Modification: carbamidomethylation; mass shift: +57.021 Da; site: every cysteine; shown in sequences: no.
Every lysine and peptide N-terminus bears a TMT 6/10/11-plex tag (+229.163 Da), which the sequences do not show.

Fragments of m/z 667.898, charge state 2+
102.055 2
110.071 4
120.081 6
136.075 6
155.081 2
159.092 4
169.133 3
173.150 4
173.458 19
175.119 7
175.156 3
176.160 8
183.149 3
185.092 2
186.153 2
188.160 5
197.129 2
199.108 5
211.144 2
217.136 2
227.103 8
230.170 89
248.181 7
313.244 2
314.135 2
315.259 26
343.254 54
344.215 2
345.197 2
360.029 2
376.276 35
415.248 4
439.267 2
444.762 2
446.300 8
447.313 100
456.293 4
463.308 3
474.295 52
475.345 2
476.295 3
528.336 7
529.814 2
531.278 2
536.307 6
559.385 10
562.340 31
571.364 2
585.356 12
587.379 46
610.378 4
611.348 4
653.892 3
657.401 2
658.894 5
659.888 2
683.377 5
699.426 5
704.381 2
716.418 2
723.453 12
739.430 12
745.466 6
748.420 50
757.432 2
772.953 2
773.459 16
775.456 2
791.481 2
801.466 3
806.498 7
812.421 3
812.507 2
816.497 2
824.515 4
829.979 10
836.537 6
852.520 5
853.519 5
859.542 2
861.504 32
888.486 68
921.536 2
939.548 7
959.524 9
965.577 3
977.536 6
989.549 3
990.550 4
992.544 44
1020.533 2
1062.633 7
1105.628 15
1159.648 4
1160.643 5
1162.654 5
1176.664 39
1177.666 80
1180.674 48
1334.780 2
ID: LMLWDAK
P(correct): 99%
Elemental formula: C57[13C]8H105N11[15N]2O14S
Calculated mass: 1333.7834 Da
Share of listed intensity explained: 58%
Bonds covered: 6 of 6
Order not fixed by the main ion series: none
Fragment matches:
y2 447.313
whole tag 230.170
b5 888.486
b1 343.254
b2 474.295
y4 748.420
b3 587.379
y6 992.544
y1 376.276
y5 861.504
y3 562.340
a1 315.259
b4 773.459
a3 559.385
b6 959.524
a2 446.300
a4 745.466
parent-18^2 658.894
Imm-W 159.092

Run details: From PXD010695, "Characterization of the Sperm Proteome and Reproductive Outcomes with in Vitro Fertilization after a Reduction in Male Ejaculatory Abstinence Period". The biological source of the sample is Homo sapiens. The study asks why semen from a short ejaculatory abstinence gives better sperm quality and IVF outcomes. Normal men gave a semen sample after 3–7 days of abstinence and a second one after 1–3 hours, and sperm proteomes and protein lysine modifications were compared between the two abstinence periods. Sample conditions: material: sperm from semen; clinical group: normal. The sample was digested using trypsin. Instrument used: Orbitrap Fusion. Fragmentation used: HCD.